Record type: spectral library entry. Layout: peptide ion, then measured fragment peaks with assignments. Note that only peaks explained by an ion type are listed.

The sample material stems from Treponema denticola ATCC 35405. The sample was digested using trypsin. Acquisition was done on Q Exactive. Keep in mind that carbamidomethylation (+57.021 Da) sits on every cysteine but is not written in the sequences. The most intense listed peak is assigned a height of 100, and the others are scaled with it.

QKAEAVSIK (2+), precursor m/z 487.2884
<peaks>
moz:129.102, RelativeIntensity:100, id:y(1)-18
moz:130.086, RelativeIntensity:36, id:y(1)-17
moz:147.113, RelativeIntensity:42, id:y(1)
moz:239.151, RelativeIntensity:15, id:b(2)-18
moz:240.134, RelativeIntensity:15, id:b(2)-17
moz:242.187, RelativeIntensity:2, id:y(2)-18
moz:258.145, RelativeIntensity:4, id:int AVS
moz:260.197, RelativeIntensity:7, id:y(2)
moz:272.124, RelativeIntensity:10, id:int AEA
moz:311.172, RelativeIntensity:7, id:b(3)-17
moz:347.229, RelativeIntensity:14, id:y(3)
moz:371.194, RelativeIntensity:3, id:int AEAV
moz:439.228, RelativeIntensity:4, id:b(4)-18
moz:440.215, RelativeIntensity:4, id:b(4)-17
moz:446.299, RelativeIntensity:4, id:y(4)
moz:478.283, RelativeIntensity:7, id:parent-18(2+)
moz:510.270, RelativeIntensity:4, id:b(5)-18
moz:511.256, RelativeIntensity:3, id:b(5)-17
moz:517.336, RelativeIntensity:8, id:y(5)
moz:609.340, RelativeIntensity:3, id:b(6)-18
moz:628.372, RelativeIntensity:2, id:y(6)-18
moz:646.378, RelativeIntensity:5, id:y(6)
moz:696.366, RelativeIntensity:9, id:b(7)-18
moz:697.354, RelativeIntensity:3, id:b(7)-17
moz:699.408, RelativeIntensity:2, id:y(7)-18
moz:717.414, RelativeIntensity:15, id:y(7)
</peaks>
Confidence in the match: 99%

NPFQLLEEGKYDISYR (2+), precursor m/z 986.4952
<peaks>
moz:120.081, RelativeIntensity:79, id:imm. F
moz:136.076, RelativeIntensity:27, id:imm. Y
moz:158.092, RelativeIntensity:8, id:y(1)-17
moz:173.128, RelativeIntensity:5, id:int IS-28
moz:175.119, RelativeIntensity:44, id:y(1)
moz:184.108, RelativeIntensity:20, id:a(2)
moz:186.124, RelativeIntensity:8, id:int GK
moz:195.076, RelativeIntensity:21, id:b(2)-17
moz:199.181, RelativeIntensity:8, id:int LL-28
moz:201.123, RelativeIntensity:11, id:int IS
moz:212.103, RelativeIntensity:40, id:b(2)
moz:214.155, RelativeIntensity:8, id:int QL-28
moz:215.139, RelativeIntensity:5, id:int LE-28
moz:217.133, RelativeIntensity:23, id:int PF-28
moz:227.175, RelativeIntensity:6, id:int LL
moz:242.149, RelativeIntensity:10, id:int QL
moz:243.134, RelativeIntensity:9, id:int LE
moz:245.129, RelativeIntensity:21, id:int PF
moz:259.092, RelativeIntensity:5, id:int EE
moz:276.134, RelativeIntensity:37, id:int FQ
moz:315.166, RelativeIntensity:5, id:int EGK
moz:321.156, RelativeIntensity:7, id:y(2)-17
moz:341.160, RelativeIntensity:44, id:b(3)-18
moz:342.143, RelativeIntensity:50, id:b(3)-17
moz:359.171, RelativeIntensity:59, id:b(3)
moz:373.187, RelativeIntensity:64, id:int PFQ
moz:389.220, RelativeIntensity:10, id:int FQL
moz:408.184, RelativeIntensity:6, id:y(3)-17
moz:425.216, RelativeIntensity:24, id:y(3)
moz:469.215, RelativeIntensity:7, id:b(4)-18
moz:470.203, RelativeIntensity:31, id:b(4)-17
moz:486.272, RelativeIntensity:18, id:int PFQL
moz:487.228, RelativeIntensity:34, id:b(4)
moz:538.299, RelativeIntensity:100, id:y(4)
moz:572.320, RelativeIntensity:6, id:a(5)
moz:583.288, RelativeIntensity:19, id:b(5)-17
moz:600.313, RelativeIntensity:16, id:b(5)
moz:653.325, RelativeIntensity:17, id:y(5)
moz:816.387, RelativeIntensity:23, id:y(6)
moz:929.478, RelativeIntensity:5, id:y(15)(2+)
moz:944.482, RelativeIntensity:10, id:y(7)
moz:1001.504, RelativeIntensity:58, id:y(8)
moz:1112.536, RelativeIntensity:9, id:y(9)-18
moz:1130.549, RelativeIntensity:46, id:y(9)
moz:1241.579, RelativeIntensity:13, id:y(10)-18
moz:1259.591, RelativeIntensity:60, id:y(10)
moz:1355.651, RelativeIntensity:6, id:y(11)-17
moz:1372.674, RelativeIntensity:68, id:y(11)
moz:1485.759, RelativeIntensity:48, id:y(12)
moz:1595.814, RelativeIntensity:5, id:y(13)-18
moz:1596.796, RelativeIntensity:18, id:y(13)-17
moz:1613.816, RelativeIntensity:21, id:y(13)
moz:1760.882, RelativeIntensity:10, id:y(14)
</peaks>
Confidence in the match: 99%

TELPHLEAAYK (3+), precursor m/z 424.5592
<peaks>
moz:129.102, RelativeIntensity:74, id:y(1)-18
moz:130.086, RelativeIntensity:53, id:y(1)-17
moz:136.076, RelativeIntensity:100, id:imm. Y
moz:147.113, RelativeIntensity:55, id:y(1)
moz:203.103, RelativeIntensity:80, id:a(2)
moz:213.087, RelativeIntensity:10, id:b(2)-18
moz:231.097, RelativeIntensity:36, id:b(2)
moz:272.124, RelativeIntensity:9, id:int EAA
moz:292.165, RelativeIntensity:9, id:y(2)-18
moz:310.176, RelativeIntensity:32, id:y(2)
moz:314.172, RelativeIntensity:12, id:int LEA
moz:348.204, RelativeIntensity:16, id:int LPH
moz:362.182, RelativeIntensity:10, id:int HLE-18
moz:380.193, RelativeIntensity:10, id:int HLE
moz:381.214, RelativeIntensity:11, id:y(3)
moz:385.207, RelativeIntensity:9, id:int LEAA
moz:416.221, RelativeIntensity:58, id:y(7)(2+)
moz:451.227, RelativeIntensity:12, id:int HLEA
moz:452.249, RelativeIntensity:20, id:y(4)
moz:464.748, RelativeIntensity:30, id:y(8)(2+)
moz:477.245, RelativeIntensity:16, id:int ELPH
moz:548.282, RelativeIntensity:18, id:int PHLEA
moz:563.285, RelativeIntensity:7, id:b(10)(2+)
moz:581.292, RelativeIntensity:25, id:y(5)
moz:619.319, RelativeIntensity:23, id:int PHLEAA
moz:694.376, RelativeIntensity:42, id:y(6)
moz:831.434, RelativeIntensity:20, id:y(7)
moz:928.486, RelativeIntensity:8, id:y(8)
</peaks>
Confidence in the match: 99%